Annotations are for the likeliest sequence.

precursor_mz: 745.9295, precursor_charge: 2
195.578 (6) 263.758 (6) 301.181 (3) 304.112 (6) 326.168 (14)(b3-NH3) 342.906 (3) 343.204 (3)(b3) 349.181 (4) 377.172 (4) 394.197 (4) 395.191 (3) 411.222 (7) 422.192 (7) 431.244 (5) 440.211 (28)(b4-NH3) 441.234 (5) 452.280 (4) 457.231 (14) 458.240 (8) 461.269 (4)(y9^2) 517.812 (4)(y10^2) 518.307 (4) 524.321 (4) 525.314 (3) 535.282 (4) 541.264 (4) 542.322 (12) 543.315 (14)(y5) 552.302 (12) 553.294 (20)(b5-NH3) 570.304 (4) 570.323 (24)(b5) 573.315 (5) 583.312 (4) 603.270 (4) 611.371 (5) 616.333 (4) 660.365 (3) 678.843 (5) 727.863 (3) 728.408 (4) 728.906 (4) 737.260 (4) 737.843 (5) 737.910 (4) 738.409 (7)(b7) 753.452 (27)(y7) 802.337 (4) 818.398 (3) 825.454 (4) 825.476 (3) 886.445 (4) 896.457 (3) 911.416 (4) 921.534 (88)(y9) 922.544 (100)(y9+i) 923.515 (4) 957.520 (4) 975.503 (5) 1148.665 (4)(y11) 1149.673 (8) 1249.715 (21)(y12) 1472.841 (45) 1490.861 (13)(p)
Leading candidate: QLTNIPAPILEGPK
Assignment confidence: 0.90
Formula: C68H115N17O20; Matched intensity: 57%; Bonds covered: 6 of 13; Precursor neutral mass: 1489.844 Da; Residues whose order the peaks leave open: Q1-L2, P6-A7, P8-I9, L10-K14

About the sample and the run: Material from Mus musculus was analysed. The protease here was trypsin. Run on timsTOF Pro.